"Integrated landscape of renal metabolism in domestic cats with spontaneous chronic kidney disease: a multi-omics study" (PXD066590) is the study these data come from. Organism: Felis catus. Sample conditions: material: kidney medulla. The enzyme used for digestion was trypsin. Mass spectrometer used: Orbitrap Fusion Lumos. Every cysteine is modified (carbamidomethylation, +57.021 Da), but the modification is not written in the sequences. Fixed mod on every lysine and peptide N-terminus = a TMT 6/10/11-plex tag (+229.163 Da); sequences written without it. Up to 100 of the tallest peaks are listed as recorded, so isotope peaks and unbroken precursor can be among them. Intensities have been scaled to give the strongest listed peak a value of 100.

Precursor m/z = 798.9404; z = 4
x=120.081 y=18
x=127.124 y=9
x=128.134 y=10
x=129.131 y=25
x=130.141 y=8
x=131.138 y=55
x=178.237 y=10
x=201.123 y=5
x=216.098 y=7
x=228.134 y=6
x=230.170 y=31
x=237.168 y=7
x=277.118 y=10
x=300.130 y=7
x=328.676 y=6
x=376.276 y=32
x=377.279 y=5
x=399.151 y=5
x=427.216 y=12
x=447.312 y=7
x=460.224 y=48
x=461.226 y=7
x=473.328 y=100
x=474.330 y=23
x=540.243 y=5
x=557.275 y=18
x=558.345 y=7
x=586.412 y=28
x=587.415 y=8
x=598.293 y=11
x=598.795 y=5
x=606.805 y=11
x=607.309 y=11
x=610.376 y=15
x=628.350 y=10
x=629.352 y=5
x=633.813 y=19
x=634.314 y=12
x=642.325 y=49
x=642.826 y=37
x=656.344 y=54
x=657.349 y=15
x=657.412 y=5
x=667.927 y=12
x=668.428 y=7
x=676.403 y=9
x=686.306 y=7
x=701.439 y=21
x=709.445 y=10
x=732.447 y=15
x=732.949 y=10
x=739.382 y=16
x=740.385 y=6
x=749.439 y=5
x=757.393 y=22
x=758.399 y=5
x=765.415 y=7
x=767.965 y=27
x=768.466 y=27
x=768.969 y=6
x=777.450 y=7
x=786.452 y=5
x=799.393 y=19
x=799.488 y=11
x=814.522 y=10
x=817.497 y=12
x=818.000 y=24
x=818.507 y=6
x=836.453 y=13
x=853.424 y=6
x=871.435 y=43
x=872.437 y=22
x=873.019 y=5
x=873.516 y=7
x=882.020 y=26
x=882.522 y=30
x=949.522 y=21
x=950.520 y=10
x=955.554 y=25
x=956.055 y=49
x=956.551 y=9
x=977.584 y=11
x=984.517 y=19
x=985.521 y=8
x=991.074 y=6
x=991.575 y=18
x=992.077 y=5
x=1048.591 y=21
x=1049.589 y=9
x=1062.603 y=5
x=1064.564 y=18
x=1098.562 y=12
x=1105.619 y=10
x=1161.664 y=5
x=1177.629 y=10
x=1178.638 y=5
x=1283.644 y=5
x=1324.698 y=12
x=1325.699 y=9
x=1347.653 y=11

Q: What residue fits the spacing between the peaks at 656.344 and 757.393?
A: A gap of 101.049 fits threonine (T), residue mass 101.048.

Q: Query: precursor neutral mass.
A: 3191.732 Da, from (m/z − 1.00728) × 4.

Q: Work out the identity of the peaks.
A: 473.328 [y2], 131.138 [tag reporter], 656.344 [b4], 956.055 [y12++ M+1], 460.224 [b2], 871.435 [b6], 376.276 [y1], 230.170 [whole tag], 882.522 [y11++ M+1], 586.412 [y3], 767.965 [y9++], 768.466 [y9++ M+1], 882.020 [y11++], 129.131 [tag reporter], 955.554 [y12++], 474.330 [y2 M+1], 872.437 [b6 M+1], 757.393 [b5], 701.439 [y4], 984.517 [b7], 557.275 [b3], 120.081 [imm. F], 739.382 [b5-H2O], 657.349 [b4 M+1], 732.447 [y8++], 667.927 [y7++], 1098.562 [b8], 817.497 [y10++], 977.584 [y6], 732.949 [y8++ M+1], 628.350 [a4], 277.118 [internal-FE], 814.522 [y5], 128.134 [tag reporter], 956.551 [y12++ M+2], 127.124 [tag reporter], 130.141 [tag reporter], 985.521 [b7 M+1], 587.415 [y3 M+1], 668.428 [y7++ M+1], 558.345 [internal-AEK], 237.168 [y2++], 461.226 [b2 M+1], 300.130 [internal-NNA], 873.516 [y11-H2O++ M+1], 216.098 [internal-TN], 228.134 [internal-NL], 853.424 [b6-H2O], 740.385 [b5-H2O M+1], 768.969 [y9++ M+2], 991.074 [y13++], 629.352 [a4 M+1], 1283.644 [b10], 1161.664 [y16++], 873.019 [y11-H2O++], 201.123 [internal-VT], 377.279 [y1 M+1], 758.399 [b5 M+1], 749.439 [internal-KYLD], 657.412 [internal-VAEK]

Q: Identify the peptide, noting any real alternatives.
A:
  DDPVTNLNNAFEVAEKYLDIPK | very strong, 99%
Probable second peptide in the scan: FWITNGPDADILLVYAK/3 at m/z 798.79, with 447.312 [y2], 610.376 [y3], 676.403 [b3], 709.445 [y4], 777.450 [b4]